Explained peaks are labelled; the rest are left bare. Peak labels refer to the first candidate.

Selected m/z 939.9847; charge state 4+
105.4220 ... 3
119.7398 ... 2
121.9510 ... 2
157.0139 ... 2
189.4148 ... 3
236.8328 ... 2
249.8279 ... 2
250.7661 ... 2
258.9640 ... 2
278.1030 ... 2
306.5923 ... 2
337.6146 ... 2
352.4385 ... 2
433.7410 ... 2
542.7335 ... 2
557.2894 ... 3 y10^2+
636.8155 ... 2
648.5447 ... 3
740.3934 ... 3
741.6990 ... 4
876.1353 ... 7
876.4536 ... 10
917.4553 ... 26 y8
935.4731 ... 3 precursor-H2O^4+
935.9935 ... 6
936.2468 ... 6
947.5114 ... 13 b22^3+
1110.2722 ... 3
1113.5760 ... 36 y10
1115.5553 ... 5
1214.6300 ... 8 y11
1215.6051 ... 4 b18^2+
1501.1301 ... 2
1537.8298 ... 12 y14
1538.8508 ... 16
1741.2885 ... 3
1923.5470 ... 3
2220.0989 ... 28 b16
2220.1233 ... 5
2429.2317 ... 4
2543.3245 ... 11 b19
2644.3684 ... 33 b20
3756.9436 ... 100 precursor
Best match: (tmt)-AAADLMAYC(pam)EAHAK(tmt)EDPLLTPVPASENPFR
Confidence in the match: 0.60
Other contenders: none of these - 0.40

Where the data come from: The sample under study is from Mus musculus. Conditions of this sample: material: brain myelin; mixed conditions: wild type and FA2H knockout at 6, 13 and 17 months. Enzymatic digestion was performed using trypsin. The measurements were made on LTQ Orbitrap Velos. These are deconvoluted peaks, so an ion of higher charge, the precursor included, can appear at its 1+ m/z.